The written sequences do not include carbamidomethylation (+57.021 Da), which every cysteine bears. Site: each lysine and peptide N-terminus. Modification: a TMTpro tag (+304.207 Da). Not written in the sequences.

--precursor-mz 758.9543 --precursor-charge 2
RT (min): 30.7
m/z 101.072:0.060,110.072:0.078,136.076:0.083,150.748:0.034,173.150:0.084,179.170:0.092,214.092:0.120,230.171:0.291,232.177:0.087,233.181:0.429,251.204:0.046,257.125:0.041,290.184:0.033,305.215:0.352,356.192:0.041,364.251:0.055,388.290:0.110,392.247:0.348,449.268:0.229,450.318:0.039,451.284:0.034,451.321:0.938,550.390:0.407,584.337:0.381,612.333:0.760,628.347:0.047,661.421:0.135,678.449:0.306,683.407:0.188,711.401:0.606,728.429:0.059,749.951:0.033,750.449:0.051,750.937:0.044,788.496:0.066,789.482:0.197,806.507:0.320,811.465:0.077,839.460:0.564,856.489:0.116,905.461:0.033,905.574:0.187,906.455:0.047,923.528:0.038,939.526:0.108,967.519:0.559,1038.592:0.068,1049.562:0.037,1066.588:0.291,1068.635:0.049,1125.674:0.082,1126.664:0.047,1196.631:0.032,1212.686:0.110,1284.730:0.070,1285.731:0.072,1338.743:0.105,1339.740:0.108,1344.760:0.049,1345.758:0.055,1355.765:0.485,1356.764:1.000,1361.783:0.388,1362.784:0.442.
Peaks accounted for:
mz,ion
451.321,y(1)+ +K
550.390,y(2)+ +V
678.449,y(3)+ +Q
806.507,y(4)+ +Q
905.574,y(5)+ +V
1068.635,y(6)+ +Y
392.247,b(1)+ +S
449.268,b(2)+ +G
612.333,b(3)+ +Y
711.401,b(4)+ +V
839.460,b(5)+ +Q
967.519,b(6)+ +Q
1066.588,b(7)+ +V
661.421,y(3)-NH3+
788.496,y(4)-H2O+
789.482,y(4)-NH3+
1049.562,b(7)-NH3+
364.251,a(1)+
584.337,a(3)+
683.407,a(4)+
811.465,a(5)+
939.526,a(6)+
1038.592,a(7)+
749.951,parent-H2O++
257.125,internal QQ
356.192,internal VQQ
101.072,imm. Q
136.076,imm. Y
305.215,intact tag
750.449,parent-H2O++ M+1
Ranking: {"SGYVQQVK": "99%"}
Theoretical neutral mass: 1515.8906 Da
Intensity explained: 61%
Bonds covered: 7 of 7
Species: Homo sapiens
Peptide ends: one end was not made by the enzyme
Stretches of unproven order: none

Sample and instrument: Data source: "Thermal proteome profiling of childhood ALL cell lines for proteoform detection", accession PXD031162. Material from Homo sapiens was analysed. Recorded for this sample: material: cells; health: childhood B cell precursor acute lymphoblastic leukemia; extract: soluble protein after heat treatment; fraction: 56. Proteins were cut into peptides with trypsin. Instrument = Q Exactive HF; fragmentation = HCD.